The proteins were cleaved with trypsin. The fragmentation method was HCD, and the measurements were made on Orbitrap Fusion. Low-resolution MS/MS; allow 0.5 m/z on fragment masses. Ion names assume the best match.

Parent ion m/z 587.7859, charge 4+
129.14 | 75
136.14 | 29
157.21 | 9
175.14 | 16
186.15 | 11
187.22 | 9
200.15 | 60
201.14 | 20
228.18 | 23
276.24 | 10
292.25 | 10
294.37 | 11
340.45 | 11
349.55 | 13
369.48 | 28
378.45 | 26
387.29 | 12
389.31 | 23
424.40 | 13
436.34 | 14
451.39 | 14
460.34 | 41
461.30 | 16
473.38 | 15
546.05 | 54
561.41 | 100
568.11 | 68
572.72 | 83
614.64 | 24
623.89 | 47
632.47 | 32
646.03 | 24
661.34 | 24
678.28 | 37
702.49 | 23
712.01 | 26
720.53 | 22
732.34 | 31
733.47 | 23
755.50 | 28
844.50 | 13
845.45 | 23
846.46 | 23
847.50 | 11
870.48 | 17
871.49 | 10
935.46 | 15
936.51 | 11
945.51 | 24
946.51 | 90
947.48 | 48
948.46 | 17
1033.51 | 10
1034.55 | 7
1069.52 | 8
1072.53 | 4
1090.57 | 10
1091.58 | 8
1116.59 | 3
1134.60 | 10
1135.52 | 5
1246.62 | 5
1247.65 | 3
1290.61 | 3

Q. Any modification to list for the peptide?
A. Negative.

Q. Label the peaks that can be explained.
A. y(1)-H2O (157.21); y(1) (175.14); b(3)++ (200.15); y(5)++ or b(5)++ (294.37); y(6)++ (387.29); y(9)++ (572.72); y(10)++ (623.89); y(18)-H2O++ (1072.53); y(10) (1246.62); y(10) isotope (1247.65)

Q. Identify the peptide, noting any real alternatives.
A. WVLGMIWSECKEIWEEGPR
Estimated probability: 98%

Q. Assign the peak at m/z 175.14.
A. The signal at m/z 175.14 corresponds to y(1), namely the last residue (R), charge 1+.

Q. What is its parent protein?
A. Short transient receptor potential channel 7 (TRPC7, Q9HCX4), residues 446 to 464.

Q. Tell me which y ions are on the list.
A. y1, y6, y9 and y10.